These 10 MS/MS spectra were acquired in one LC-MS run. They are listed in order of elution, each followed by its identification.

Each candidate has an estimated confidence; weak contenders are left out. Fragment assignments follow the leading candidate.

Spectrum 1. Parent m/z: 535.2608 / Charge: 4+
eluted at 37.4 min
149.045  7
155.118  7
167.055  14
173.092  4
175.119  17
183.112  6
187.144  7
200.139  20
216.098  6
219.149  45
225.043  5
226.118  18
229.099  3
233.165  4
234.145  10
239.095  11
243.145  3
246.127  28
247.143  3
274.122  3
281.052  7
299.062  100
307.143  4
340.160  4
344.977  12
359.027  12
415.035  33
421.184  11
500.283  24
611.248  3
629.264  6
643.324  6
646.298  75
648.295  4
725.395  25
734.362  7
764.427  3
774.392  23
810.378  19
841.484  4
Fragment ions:
  307.14 y2 +C(cam)K
  421.18 y3 +N
  646.30 y5 +PQ
  774.39 y6 +K
  247.14 b2 +FV
  629.26 y5-NH3
  219.15 a2
  340.16 int PQN
Best hit: FVC(cam)LNKEEC(cam)AIKPQNC(cam)K, 0.90
Backbone bonds with an ion: 5 of 16
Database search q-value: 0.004

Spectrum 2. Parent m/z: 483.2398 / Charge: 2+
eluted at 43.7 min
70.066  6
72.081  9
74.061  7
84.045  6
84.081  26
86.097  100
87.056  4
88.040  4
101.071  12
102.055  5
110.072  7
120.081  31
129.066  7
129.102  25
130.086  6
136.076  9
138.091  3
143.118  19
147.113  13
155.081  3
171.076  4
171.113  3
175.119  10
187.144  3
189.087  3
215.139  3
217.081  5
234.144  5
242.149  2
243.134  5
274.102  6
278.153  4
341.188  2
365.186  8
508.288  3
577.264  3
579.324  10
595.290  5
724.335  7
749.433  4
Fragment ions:
  147.11 y1 +K
  278.15 y2 +M
  365.19 y3 +S
  595.29 y5 +MV
  724.34 y6 +E
  129.07 b2 +GA
  242.15 b3 +L
  129.10 y1-H2O
  130.09 y1-NH3
  101.07 a2
  215.14 int LE-CO
  243.13 int LE
  72.08 imm V
  84.05 imm E-H2O
  84.08 imm K-NH3
  86.10 imm L/I
  102.06 imm E
Best hit: GALEMVSMK, 0.90
Backbone bonds with an ion: 6 of 8
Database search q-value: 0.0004
Likely interfering peptide: TDGIAGLYR (2+, m/z 483.26): y1 175.12, b2 217.08, b3 274.10, y4 508.29, y5 579.32, y7 749.43

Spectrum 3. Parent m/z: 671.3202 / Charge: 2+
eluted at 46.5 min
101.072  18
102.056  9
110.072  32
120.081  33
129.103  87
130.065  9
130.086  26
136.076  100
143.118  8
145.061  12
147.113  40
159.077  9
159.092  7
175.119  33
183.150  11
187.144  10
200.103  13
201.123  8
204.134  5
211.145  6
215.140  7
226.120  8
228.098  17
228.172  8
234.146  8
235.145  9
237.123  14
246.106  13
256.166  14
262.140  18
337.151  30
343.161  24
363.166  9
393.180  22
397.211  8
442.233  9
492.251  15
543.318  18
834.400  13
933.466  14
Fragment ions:
  147.11 y1 +K
  262.14 y2 +D
  393.18 y3 +M
  492.25 y4 +V
  834.40 y7 +ENV
  933.47 y8 +V
  145.06 b2 +SG
  246.11 b3 +T
  129.10 y1-H2O
  130.09 y1-NH3
  228.10 b3-H2O
  343.16 int VEN
  442.23 int VENV
  102.06 imm E
  136.08 imm Y
Best hit: SGTYVENVVMDK, 0.99
Backbone bonds with an ion: 8 of 11
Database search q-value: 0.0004

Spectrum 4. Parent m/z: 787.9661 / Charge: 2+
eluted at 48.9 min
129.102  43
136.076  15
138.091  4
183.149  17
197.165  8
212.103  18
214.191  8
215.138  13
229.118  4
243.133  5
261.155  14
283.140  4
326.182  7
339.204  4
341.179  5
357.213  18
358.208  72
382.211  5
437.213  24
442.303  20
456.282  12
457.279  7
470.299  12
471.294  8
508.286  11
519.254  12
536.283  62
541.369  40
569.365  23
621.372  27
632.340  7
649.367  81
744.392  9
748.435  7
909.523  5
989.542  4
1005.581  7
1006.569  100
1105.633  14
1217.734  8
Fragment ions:
  261.16 y2 +NK
  358.21 y3 +P
  471.29 y4 +I
  909.52 y9
  1006.57 y10 +P
  1105.63 y11 +V
  357.21 b3 +KID
  470.30 b4 +I
  569.37 b5 +V
  1005.58 b10
  1217.73 b12 +VI
  129.10 y1-H2O
  341.18 y3-NH3
  989.54 y10-NH3
  339.20 b3-H2O
  649.37 b13-NH3++
  214.19 a2
  442.30 a4
  541.37 a5
  212.10 int PN
  229.12 int ID
  283.14 int PGQ
  382.21 int PGQV
  437.21 int PGPGQ
  536.28 int PGPGQV
Best hit: KIDIVPGPGQVIPNK, 0.99
Backbone bonds with an ion: 8 of 14
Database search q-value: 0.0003

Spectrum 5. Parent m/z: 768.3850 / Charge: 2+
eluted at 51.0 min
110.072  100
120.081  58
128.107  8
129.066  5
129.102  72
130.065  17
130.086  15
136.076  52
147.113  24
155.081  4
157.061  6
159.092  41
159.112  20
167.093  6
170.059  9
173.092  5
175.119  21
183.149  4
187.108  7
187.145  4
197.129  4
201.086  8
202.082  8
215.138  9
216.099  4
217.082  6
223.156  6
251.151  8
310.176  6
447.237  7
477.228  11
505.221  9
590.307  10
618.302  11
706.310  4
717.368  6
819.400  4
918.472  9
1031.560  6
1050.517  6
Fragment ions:
  147.11 y1 +K
  310.18 y2 +Y
  447.24 y3 +H
  706.31 y6 +SGD
  819.40 y7 +L
  918.47 y8 +V
  1031.56 y9 +L
  505.22 b4
  618.30 b5 +L
  717.37 b6 +V
  129.10 y1-H2O
  130.09 y1-NH3
  477.23 a4
  590.31 a5
  223.16 int HL-CO
  251.15 int HL
  110.07 imm H
  120.08 imm F
  136.08 imm Y
Best hit: YGFHLVLSGDHYK, 0.99
Backbone bonds with an ion: 7 of 12
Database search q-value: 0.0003

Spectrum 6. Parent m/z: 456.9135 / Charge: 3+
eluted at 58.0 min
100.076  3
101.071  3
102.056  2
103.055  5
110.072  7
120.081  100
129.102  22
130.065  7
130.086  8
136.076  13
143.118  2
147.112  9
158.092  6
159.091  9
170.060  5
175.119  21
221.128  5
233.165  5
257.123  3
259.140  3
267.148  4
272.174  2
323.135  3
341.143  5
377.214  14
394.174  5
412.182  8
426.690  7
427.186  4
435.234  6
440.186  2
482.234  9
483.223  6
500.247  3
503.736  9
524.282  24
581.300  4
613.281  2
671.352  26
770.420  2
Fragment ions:
  175.12 y1 +R
  377.21 y3 +TT
  524.28 y4 +F
  671.35 y5 +F
  770.42 y6 +V
  257.12 b2 +QQ
  500.25 b5 +TAA
  158.09 y1-NH3
  259.14 y2-NH3
  341.14 b3-NH3
  412.18 b4-NH3
  482.23 b5-H2O
  483.22 b5-NH3
  581.30 b6-H2O
  101.07 a1
  120.08 imm F
Best hit: QQTAAVVFFTTR, 0.99
Backbone bonds with an ion: 7 of 11
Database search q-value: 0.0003

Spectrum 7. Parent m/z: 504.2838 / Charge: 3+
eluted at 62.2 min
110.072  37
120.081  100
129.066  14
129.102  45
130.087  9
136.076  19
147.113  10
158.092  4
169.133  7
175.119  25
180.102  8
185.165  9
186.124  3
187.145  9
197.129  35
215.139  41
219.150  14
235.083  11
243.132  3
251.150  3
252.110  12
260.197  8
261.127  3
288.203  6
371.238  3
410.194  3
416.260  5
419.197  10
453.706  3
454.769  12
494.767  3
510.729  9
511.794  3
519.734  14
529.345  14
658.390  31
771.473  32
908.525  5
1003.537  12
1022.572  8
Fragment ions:
  175.12 y1 +R
  288.20 y2 +L
  416.26 y3 +Q
  529.35 y4 +L
  658.39 y5 +E
  771.47 y6 +L
  908.53 y7 +H
  454.77 y7++
  1022.57 y8 +N
  511.79 y8++
  243.13 b2 +EI
  158.09 y1-NH3
  215.14 a2
  251.15 int HL
  252.11 int NH
  110.07 imm H
  120.08 imm F
Best hit: EIFVNHLELQLR, 0.99
Backbone bonds with an ion: 9 of 11
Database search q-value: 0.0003

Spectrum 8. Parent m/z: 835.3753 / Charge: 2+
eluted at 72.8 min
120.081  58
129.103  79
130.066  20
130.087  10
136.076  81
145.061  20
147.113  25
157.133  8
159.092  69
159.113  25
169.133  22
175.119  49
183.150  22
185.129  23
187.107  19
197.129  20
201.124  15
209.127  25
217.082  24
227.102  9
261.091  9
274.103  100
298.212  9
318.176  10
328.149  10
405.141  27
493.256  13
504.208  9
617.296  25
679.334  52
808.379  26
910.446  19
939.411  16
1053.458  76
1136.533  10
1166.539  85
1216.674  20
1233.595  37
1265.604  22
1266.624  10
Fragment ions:
  175.12 y1 +R
  493.26 y4 +GNF
  679.33 y5 +W
  808.38 y6 +E
  939.41 y7 +M
  1053.46 y8 +N
  1166.54 y9 +I
  1265.60 y10 +V
  145.06 b2 +SG
  274.10 b3 +E
  405.14 b4 +M
  504.21 b5 +V
  617.30 b6 +I
  261.09 int EM
  120.08 imm F
  159.09 imm W
Best hit: SGEMVINMEWGNFR, 0.99
Backbone bonds with an ion: 10 of 13
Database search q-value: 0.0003

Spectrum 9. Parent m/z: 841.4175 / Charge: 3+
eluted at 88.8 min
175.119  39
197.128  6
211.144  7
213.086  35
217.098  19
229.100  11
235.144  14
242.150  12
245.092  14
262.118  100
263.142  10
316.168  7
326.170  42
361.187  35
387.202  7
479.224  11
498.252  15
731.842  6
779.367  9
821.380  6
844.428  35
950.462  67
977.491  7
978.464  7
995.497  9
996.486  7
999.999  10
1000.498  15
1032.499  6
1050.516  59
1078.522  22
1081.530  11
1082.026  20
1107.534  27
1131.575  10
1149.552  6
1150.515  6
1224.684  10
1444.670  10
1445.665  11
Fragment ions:
  175.12 y1 +R
  387.20 y3 +PD
  995.50 y8
  498.25 y8++
  844.43 y14++
  950.46 y16++ +PD
  1000.00 y17++ +V
  1081.53 y18++ +Y
  262.12 b2 +FN
  361.19 b3 +V
  978.46 y8-NH3
  1150.52 y10-NH3
  779.37 y13-NH3++
  245.09 b2-NH3
  197.13 int VP
  213.09 int PD
  326.17 int PDL
  1000.50 y17++ 13C
  1082.03 y18++ 13C
Best hit: FNVYVPDLIFFGDSYTTRPDR, 0.90
Backbone bonds with an ion: 8 of 20
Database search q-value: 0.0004

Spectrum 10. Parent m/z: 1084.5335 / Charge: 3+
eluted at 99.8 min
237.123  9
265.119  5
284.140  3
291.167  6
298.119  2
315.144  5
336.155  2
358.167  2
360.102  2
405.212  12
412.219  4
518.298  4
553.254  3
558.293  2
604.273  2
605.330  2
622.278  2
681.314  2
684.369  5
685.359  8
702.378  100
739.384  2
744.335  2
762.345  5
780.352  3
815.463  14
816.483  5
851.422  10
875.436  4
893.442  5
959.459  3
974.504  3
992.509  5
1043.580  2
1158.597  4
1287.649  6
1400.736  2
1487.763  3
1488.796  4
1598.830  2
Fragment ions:
  291.17 y3 +SGK
  405.21 y4 +N
  518.30 y5 +L
  605.33 y6 +S
  702.38 y7 +P
  815.46 y8 +I
  1043.58 y10 +DI
  1158.60 y11 +D
  1287.65 y12 +E
  1400.74 y13 +L
  1487.76 y14 +S
  265.12 b2 +TY
  336.16 b3 +A
  622.28 b6 +SQA
  780.35 b8 +SA
  893.44 b9 +L
  992.51 b10 +V
  684.37 y7-H2O
  685.36 y7-NH3
  604.27 b6-H2O
  762.35 b8-H2O
  875.44 b9-H2O
  974.50 b10-H2O
  237.12 a2
  315.14 int WQ
  360.10 int EDD
  412.22 int PSLN
Best hit: TYASQASALVEESIWQSLEDDIIPSLNSGK, 0.99
Backbone bonds with an ion: 17 of 29
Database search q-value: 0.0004

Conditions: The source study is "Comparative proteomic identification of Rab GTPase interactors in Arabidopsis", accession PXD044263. The sample was taken from Arabidopsis thaliana. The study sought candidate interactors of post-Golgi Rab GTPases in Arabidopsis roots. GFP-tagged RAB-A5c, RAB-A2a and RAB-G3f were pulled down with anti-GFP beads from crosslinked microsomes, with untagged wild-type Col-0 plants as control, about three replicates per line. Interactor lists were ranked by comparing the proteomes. Sample conditions: strain: Col-0; material: roots; treatment: naphthyl acetic acid; dose: 5 µM; time: 3 days after treatment (17 days growth); medium: 0.3x Murashige and Skoog, 1% sucrose, liquid; extract: anti-GFP co-immunoprecipitation of crosslinked microsomes. The peptides come from proteins digested with trypsin. Run on Q Exactive.